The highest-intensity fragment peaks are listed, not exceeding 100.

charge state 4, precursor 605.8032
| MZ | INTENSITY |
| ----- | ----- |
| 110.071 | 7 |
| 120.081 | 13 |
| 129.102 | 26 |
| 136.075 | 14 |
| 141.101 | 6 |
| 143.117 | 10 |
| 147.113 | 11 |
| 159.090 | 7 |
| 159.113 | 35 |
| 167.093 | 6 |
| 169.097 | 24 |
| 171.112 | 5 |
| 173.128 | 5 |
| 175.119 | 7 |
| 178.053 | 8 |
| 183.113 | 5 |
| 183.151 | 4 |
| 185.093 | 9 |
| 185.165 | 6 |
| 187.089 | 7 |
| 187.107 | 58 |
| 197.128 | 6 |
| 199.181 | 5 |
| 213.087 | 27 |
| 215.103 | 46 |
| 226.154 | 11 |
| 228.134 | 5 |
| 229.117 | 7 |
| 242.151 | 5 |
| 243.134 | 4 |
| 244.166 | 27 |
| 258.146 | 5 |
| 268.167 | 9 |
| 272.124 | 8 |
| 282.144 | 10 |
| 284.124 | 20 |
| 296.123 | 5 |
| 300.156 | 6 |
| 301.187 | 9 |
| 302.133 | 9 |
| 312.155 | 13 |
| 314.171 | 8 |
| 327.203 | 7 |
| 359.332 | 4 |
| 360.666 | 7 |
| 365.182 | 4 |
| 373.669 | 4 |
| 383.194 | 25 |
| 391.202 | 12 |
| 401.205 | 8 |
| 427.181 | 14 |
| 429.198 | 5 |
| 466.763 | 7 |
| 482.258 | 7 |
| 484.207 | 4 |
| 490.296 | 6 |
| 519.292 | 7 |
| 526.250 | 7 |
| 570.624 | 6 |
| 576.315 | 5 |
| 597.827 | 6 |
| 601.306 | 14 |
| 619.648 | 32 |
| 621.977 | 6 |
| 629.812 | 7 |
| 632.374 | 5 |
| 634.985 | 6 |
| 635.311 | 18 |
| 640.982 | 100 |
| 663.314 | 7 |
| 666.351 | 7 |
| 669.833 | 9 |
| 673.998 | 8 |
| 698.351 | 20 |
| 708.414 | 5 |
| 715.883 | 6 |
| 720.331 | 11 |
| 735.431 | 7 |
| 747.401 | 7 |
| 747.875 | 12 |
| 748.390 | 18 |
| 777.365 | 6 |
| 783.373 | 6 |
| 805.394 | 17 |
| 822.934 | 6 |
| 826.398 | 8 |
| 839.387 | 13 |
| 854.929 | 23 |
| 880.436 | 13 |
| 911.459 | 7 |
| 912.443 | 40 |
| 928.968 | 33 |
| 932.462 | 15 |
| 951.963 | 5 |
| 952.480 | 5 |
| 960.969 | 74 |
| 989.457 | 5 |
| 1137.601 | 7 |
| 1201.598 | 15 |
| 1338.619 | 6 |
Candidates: {"VDVSVPDVDVHGPD(cam)WNLKM(ox)PK": 0.50, "VDVSVPDVDVH(cam)GPDWNLKM(ox)PK": 0.15, "something else": 0.35}
Peaks accounted for (best match): 110.071: Imm-H | 129.102: y1-H2O | 147.113: y1 | 159.090: Imm-W | 185.093: int(PD-CO) | 187.107: a2 | 197.128: int(VP) | 213.087: int(PD) | 215.103: b2 | 226.154: y2-H2O | 228.134: int(NL) | 244.166: y2 | 284.124: int(DVS-H2O) | 302.133: int(DVS) | 312.155: int(VPD) | 314.171: b3 | 327.203: y3-CH4SO | 383.194: b4-H2O | 391.202: y3 | 401.205: b4 | 427.181: int(PDVD) | 429.198: int(DVDV) | 482.258: b5-H2O | 519.292: y4 | 526.250: int(PDVDV) | 601.306: y9^2 | 629.812: y10^2 | 632.374: y5 | 640.982: y16^3 | 663.314: int(PDVDVH) | 666.351: y11-CH4SO^2 | 673.998: y17^3 | 698.351: y11^2 | 715.883: y12-CH4SO^2 | 747.875: y12^2 | 805.394: y13^2 | 822.934: y14-CH4SO^2 | 854.929: y14^2 | 912.443: y15^2 | 928.968: y16-CH4SO^2 | 951.963: y16-H2O^2 | 960.969: y16^2 | 1137.601: y9-CH4SO | 1201.598: y9

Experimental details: The material is from Mus musculus. Conditions of this sample: material: keratinocytes; genotype: Cre-inducible TurboID-MAP3K1 transgenic. Proteins were proteolysed with trypsin. The mass spectrometer used was Orbitrap Eclipse, with HCD as the fragmentation method.